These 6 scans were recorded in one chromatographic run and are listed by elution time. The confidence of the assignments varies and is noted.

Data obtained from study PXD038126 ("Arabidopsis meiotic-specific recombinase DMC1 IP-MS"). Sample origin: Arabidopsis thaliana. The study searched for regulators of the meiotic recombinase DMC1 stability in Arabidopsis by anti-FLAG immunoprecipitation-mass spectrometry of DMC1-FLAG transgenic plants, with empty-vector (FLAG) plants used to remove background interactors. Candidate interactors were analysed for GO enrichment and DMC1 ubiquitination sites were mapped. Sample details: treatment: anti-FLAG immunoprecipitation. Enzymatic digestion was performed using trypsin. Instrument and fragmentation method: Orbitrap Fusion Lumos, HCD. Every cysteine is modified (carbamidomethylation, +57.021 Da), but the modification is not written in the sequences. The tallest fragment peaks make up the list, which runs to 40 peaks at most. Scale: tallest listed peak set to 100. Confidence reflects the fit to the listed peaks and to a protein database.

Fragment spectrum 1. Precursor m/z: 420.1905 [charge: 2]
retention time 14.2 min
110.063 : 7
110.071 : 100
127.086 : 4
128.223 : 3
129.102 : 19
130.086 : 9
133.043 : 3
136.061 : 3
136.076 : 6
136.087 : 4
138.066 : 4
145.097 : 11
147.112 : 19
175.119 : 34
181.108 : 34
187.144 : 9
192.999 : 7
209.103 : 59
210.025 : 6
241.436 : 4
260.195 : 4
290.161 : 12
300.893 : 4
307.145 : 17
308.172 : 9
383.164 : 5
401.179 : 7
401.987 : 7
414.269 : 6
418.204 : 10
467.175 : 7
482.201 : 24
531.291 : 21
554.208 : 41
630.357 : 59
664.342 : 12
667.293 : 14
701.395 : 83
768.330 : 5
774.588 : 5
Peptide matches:
* ATISCCK 99%
Modified residues: only the fixed ones | Formula: C32H58N10O12S2 | Precursor mass error: -1.5 ppm | Explained intensity: 20% | Order taken from the database: A1-T2
Explained peaks: 147.112 y1; 307.145 y2; 467.175 y3; 554.208 y4; 667.293 y5; 129.102 y1-H2O; 130.086 y1-NH3; 145.097 a2; 133.043 immonium C(cam)

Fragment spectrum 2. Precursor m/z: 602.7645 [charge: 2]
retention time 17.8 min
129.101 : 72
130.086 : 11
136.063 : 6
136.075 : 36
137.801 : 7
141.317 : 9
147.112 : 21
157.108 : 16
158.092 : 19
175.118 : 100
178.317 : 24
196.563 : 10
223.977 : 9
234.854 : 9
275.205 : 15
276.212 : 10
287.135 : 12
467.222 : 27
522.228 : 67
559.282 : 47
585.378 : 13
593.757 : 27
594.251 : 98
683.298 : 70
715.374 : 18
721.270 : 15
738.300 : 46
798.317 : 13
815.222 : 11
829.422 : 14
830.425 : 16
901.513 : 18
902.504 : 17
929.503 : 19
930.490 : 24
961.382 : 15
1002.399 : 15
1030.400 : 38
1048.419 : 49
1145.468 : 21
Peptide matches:
* RSYDSEYER 99%
Modified residues: none | Formula: C50H73N15O20 | Precursor mass error: -1.0 ppm | Explained intensity: 60% | Order taken from the database: S5-E6, Y7-E8
Explained peaks: 175.118 y1; 467.222 y3; 683.298 y5; 798.317 y6; 961.382 y7; 1048.419 y8; 522.228 b4; 738.300 b6; 1030.400 b8; 157.108 y1-H2O; 158.092 y1-NH3; 287.135 y2-NH3; 721.270 b6-NH3; 593.757 precursor-H2O²⁺; 594.251 precursor-NH3²⁺; 136.075 immonium Y

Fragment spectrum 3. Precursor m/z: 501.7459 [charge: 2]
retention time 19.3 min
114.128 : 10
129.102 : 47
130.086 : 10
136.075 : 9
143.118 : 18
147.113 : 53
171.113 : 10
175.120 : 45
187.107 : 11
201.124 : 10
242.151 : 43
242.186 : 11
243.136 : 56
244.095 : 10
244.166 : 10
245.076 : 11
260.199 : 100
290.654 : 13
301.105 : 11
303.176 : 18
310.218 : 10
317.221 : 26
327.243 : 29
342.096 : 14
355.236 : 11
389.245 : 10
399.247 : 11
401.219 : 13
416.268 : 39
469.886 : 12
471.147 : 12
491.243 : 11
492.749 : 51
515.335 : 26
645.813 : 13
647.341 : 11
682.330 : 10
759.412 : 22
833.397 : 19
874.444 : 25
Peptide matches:
* QDDEVIQR 99%
Modified residues: none | Formula: C40H67N13O17 | Precursor mass error: -0.5 ppm | Explained intensity: 30% | Order taken from the database: D3-E4
Explained peaks: 175.120 y1; 303.176 y2; 416.268 y3; 515.335 y4; 759.412 y6; 874.444 y7; 244.095 b2; 342.096 b3-NH3; 471.147 b4-NH3; 492.749 precursor-H2O²⁺

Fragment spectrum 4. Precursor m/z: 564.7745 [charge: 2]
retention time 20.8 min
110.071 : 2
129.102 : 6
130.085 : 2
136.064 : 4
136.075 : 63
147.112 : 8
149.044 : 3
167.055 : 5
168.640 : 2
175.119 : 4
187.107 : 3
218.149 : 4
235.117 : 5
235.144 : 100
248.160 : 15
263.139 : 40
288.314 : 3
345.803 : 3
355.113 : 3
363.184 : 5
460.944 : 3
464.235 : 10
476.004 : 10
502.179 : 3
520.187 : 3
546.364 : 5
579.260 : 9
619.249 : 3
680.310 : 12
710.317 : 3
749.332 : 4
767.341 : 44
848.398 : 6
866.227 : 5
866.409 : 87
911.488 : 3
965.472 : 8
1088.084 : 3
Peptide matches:
* YVVSTDTDTK 99%
Modified residues: none | Formula: C48H77N11O20 | Precursor mass error: -0.2 ppm | Explained intensity: 84% | Protein's organism: Arabidopsis thaliana | Order taken from the database: none
Explained peaks: 147.112 y1; 248.160 y2; 363.184 y3; 464.235 y4; 579.260 y5; 680.310 y6; 767.341 y7; 866.409 y8; 965.472 y9; 263.139 b2; 129.102 y1-H2O; 130.085 y1-NH3; 749.332 y7-H2O; 848.398 y8-H2O; 235.144 a2; 187.107 internal VS; 136.075 immonium Y

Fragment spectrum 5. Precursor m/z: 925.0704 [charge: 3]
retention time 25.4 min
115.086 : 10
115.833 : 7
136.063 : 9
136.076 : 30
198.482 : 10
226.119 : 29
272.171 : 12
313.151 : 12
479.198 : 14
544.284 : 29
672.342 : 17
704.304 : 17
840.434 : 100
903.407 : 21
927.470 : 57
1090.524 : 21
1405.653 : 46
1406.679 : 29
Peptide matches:
* YNQM[Oxidation]GQGNYAPQSGGNYSPAQGAGSPR 90%
Modified residues: oxidation on M4 | Formula: C115H169N37O42S | Precursor mass error: -1.9 ppm | Explained intensity: 75% | Protein's organism: Arabidopsis thaliana | Order taken from the database: Y1-Q12, S13-N16, P19-A20, G22-S25, P26-R27
Explained peaks: 272.171 y2; 544.284 y6; 672.342 y7; 840.434 y9; 927.470 y10; 1090.524 y11; 1405.653 y15; 226.119 internal PQ; 313.151 internal PQS; 136.076 immonium Y

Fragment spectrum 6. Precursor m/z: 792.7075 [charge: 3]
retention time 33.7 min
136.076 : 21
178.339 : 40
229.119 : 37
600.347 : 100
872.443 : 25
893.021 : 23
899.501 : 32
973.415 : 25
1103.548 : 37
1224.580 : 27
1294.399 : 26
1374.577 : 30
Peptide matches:
* VENQDAIDAAM[Oxidation]VGM[Oxidation]LADPKEAR 60%
Explained peaks: 600.347 y5; 899.501 y8; 1103.548 y10; 229.119 b2